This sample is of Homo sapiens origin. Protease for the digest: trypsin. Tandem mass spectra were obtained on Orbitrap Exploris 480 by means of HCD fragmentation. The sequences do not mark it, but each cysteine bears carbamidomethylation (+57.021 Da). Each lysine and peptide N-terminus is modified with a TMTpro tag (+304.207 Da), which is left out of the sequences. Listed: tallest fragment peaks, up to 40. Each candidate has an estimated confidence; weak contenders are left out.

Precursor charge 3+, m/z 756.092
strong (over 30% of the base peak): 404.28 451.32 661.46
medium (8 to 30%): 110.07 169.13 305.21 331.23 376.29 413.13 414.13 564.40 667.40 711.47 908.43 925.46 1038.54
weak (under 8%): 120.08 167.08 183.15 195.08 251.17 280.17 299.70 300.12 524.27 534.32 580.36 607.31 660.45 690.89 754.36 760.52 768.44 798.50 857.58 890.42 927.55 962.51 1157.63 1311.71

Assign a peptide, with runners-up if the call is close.
VPPLSETEAT[Phospho]PVPIK (0.95)

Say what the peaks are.
451.32 (y1), 564.40 (y2), 661.46 (y3), 331.23 (y3++), 760.52 (y4), 857.58 (y5), 404.28 (b1), 711.47 (b4), 798.50 (b5), 927.55 (b6), 1157.63 (b8), 1311.71 (b10-H3PO4), 376.29 (a1), 524.27 (int(PPLSE)), 305.21 (whole tag)